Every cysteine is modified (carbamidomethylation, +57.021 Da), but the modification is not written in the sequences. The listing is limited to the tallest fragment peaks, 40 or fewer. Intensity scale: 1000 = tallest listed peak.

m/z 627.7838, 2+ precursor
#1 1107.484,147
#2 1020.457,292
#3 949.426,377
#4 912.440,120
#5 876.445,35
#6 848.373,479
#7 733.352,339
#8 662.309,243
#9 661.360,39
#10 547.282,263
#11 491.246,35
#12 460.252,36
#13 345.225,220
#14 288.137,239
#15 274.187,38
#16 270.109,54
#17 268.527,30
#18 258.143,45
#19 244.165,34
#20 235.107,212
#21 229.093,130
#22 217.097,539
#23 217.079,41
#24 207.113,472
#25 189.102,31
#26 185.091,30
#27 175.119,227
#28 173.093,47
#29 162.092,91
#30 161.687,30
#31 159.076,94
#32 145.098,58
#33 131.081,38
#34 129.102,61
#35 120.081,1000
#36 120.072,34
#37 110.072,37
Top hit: FSATDADSDAVR
Estimated confidence: 0.99
Alternatives: none close
Modified residues: none | Species: Myxococcus xanthus | Stretches of unproven order: none
Peak assignments: Imm-F (120.081), int(SA-CO) (131.081), int(AT-CO) (145.098), int(SA) (159.076), int(AT) (173.093), y1 (175.119), a2 (207.113), int(TD) (217.079), b2-H2O (217.097), b2 (235.107), y2 (274.187), b3-H2O (288.137), y3 (345.225), y4 (460.252), y5 (547.282), y6 (662.309), y7 (733.352), y8 (848.373), y9 (949.426), y10 (1020.457), y11 (1107.484)

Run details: Taxon: Myxococcus xanthus DK 1622. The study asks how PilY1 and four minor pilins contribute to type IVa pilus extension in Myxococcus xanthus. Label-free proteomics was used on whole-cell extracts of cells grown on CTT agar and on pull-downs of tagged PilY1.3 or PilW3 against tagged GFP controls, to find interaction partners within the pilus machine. Experimental condition: strain: DK1622 derivative. Proteins were proteolysed with trypsin. These spectra were measured on Q Exactive.